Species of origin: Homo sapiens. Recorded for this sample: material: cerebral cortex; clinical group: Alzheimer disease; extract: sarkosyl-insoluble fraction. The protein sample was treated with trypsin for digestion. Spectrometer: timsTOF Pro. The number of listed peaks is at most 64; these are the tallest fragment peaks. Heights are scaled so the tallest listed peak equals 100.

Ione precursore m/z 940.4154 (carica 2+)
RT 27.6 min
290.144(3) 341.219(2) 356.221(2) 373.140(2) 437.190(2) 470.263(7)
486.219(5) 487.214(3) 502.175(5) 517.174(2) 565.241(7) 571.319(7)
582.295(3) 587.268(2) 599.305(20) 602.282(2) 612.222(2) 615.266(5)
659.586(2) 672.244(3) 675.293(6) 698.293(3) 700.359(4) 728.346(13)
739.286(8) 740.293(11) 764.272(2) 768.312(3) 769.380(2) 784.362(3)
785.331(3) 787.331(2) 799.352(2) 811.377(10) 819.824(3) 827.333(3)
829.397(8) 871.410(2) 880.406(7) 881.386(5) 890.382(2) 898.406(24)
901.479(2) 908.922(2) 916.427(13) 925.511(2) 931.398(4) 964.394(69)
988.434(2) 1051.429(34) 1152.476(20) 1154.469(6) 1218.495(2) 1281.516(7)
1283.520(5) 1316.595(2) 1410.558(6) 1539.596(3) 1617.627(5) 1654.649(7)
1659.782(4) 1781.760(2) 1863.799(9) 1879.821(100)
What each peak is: 290.144 -> y2, 565.241 -> y4, 739.286 -> y5, 964.394 -> y7, 1051.429 -> y8, 1152.476 -> y9, 1281.516 -> y10, 1410.558 -> y11, 1539.596 -> y12, 827.333 -> y13++, 341.219 -> b3, 470.263 -> b4, 599.305 -> b5, 728.346 -> b6, 829.397 -> b7, 916.427 -> b8, 675.293 -> y5-CH4SO, 811.377 -> b7-H2O, 898.406 -> b8-H2O, 931.398 -> precursor-H2O++, 1879.821 -> precursor, 486.219 -> int LNEE, 502.175 -> int NEEE
Peptide matches:
  ILNEEETSPQC[Propionamide]QM[Oxidation]DR	99%
Precursor error: +4.0 ppm; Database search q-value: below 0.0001; From protein: NCK-interacting protein with SH3 domain (NCKIPSD, Q9NZQ3); Species: Homo sapiens